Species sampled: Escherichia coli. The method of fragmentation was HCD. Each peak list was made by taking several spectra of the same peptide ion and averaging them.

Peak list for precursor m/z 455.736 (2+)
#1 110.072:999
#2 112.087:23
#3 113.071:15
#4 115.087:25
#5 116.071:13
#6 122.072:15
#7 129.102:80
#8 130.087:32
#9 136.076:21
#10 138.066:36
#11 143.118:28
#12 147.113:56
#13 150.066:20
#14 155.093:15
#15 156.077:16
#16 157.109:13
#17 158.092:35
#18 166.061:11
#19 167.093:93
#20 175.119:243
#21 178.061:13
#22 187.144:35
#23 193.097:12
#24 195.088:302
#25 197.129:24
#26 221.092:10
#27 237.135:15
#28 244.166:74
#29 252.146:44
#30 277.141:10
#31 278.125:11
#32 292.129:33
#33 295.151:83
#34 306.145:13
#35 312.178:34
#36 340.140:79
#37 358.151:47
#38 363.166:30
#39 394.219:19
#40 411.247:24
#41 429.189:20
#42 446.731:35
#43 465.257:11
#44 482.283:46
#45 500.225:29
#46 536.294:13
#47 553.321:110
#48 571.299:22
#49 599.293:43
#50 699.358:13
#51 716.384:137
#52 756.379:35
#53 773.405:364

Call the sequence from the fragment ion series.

Precursor m/z = 455.736, charge = 2+, neutral mass = 909.457 Da.

y series, C-terminal residue first, counted from water plus a proton (19.018):
y1 175.119: +156.101 = R
y2 312.178: +137.059 = H
y3 411.247: +99.069 = V
y4 482.283: +71.036 = A
y5 553.321: +71.038 = A
y6 716.384: +163.063 = Y
y7 773.405: +57.021 = G
From the final y ion to the full peptide (MH+): 137.06 = H

b series, N-terminal residue first, counted from a proton (1.007):
b2 195.088: +194.081 = a gap, perhaps G + H
b3 358.151: +163.063 = Y
b4 429.189: +71.038 = A
b5 500.225: +71.036 = A
b6 599.293: +99.068 = V
Whole peptide (MH+, less water) minus the last b ion: 293.16 = a gap, perhaps H + R

Spectrum assigned to HGYAAVHR (calc. 909.457 Da).

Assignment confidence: confident, 99%
Fragment assignments:
110.072: imm(H)
112.087: imm(R-NH3)
136.076: imm(Y)
157.109: y1-H2O
158.092: y1-NH3
167.093: a2
175.119: y1
193.097: internal-GY-CO
195.088: b2
221.092: internal-GY
237.135: internal-VH
292.129: internal-GYA
295.151: y2-NH3
306.145: internal-YAA
312.178: y2
340.140: b3-H2O
358.151: b3
363.166: internal-GYAA
394.219: y3-NH3
411.247: y3
429.189: b4
446.731: precursor-H2O 2+
465.257: y4-NH3
482.283: y4
500.225: b5
536.294: y5-NH3
553.321: y5
571.299: a6
599.293: b6
699.358: y6-NH3
716.384: y6
756.379: y7-NH3
773.405: y7